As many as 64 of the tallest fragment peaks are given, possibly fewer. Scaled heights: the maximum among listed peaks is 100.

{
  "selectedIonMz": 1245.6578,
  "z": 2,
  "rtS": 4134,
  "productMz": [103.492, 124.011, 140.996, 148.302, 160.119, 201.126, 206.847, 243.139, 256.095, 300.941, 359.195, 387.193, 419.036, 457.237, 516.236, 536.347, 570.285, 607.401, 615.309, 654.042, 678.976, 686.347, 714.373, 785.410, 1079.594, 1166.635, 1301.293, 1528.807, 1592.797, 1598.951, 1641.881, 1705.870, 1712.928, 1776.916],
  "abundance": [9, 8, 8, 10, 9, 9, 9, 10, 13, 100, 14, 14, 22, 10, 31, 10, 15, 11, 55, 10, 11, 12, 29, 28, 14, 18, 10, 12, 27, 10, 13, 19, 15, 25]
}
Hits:
1. ASDIEVVAIN[Ammonia-loss]DLTSPDM[Oxidation]LAYLLK [35%]
Neutral mass: 2489.301 Da
Peaks accounted for:
536.347,y4
1079.594,y9
1166.635,y10
1592.797,y14
1705.870,y15
1776.916,y16
387.193,b4
516.236,b5
615.309,b6
714.373,b7
785.410,b8
1528.807,y14-64
1641.881,y15-64
1712.928,y16-64
256.095,b3-18
359.195,a4
457.237,internal DIEV

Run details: Recorded for this sample: material: bacterial cells; medium: meat simulation medium; time: exponential growth phase. Proteolytic enzyme: trypsin. Instrument and fragmentation method: Q Exactive HF-X, HCD.